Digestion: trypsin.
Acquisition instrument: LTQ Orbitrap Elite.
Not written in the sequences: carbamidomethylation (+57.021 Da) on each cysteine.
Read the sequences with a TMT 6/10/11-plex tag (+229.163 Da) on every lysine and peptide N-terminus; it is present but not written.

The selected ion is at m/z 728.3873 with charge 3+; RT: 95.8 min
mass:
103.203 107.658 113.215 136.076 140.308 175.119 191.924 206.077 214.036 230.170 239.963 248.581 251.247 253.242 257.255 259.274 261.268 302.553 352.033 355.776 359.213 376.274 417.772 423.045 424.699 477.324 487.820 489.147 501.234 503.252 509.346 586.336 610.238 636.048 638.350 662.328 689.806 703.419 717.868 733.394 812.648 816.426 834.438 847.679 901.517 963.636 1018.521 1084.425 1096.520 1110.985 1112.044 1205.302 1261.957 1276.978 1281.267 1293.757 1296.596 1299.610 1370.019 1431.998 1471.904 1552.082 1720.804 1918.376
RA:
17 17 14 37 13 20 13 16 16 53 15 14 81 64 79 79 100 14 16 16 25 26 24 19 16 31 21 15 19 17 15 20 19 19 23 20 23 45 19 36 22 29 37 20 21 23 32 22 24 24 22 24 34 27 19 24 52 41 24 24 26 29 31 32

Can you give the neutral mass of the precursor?
Multiplying (m/z − 1.00728) by 3 gives a neutral mass of 2182.140 Da.

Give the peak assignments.
* 376.274 = y1
* 477.324 = y2
* 703.419 = y4
* 901.517 = y6
* 359.213 = b1
* 733.394 = b5
* 834.438 = b6
* 1018.521 = b8
* 816.426 = b6-H2O
* 136.076 = Imm-Y
* 230.170 = intact tag

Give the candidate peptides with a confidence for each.
  ETVSSTPSYTPTPETK, high